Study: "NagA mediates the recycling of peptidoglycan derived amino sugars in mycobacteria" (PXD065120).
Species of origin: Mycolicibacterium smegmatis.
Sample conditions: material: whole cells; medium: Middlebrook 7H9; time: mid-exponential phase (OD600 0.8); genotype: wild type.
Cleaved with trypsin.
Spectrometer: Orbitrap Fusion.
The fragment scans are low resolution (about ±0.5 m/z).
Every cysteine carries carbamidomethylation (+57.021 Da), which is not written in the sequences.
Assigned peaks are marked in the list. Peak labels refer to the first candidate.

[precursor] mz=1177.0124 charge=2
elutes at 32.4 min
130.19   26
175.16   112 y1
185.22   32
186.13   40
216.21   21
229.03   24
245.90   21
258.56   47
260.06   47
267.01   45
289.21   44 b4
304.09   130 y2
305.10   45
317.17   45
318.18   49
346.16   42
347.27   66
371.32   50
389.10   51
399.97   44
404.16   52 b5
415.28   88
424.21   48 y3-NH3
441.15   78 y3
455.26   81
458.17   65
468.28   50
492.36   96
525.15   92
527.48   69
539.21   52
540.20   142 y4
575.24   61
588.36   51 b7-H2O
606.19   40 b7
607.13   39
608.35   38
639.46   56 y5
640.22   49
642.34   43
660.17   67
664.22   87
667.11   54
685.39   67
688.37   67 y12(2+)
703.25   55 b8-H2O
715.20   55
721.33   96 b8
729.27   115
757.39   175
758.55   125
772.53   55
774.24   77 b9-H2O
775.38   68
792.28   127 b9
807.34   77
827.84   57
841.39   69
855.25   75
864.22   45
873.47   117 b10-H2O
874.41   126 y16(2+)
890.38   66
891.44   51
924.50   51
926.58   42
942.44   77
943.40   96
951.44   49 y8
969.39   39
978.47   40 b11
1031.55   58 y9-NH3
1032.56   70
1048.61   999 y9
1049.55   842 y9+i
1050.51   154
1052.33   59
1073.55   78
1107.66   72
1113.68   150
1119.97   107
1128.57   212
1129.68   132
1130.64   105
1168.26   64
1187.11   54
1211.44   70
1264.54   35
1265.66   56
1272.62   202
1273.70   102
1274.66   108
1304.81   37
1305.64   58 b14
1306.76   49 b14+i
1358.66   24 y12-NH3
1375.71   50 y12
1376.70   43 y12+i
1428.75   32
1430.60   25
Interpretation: SGSGDSDDAVSPDDPPNTVVHER
Probability: 0.99
Modifications: none
Elemental formula: C94H145N29O42
Precursor error: +0.0 ppm
Explained intensity: 42%
Measured neutral mass: 2352.010 Da
Order not fixed by the main ion series: S1-G4, S6-D7, V10-S11, P12-D14, P16-T18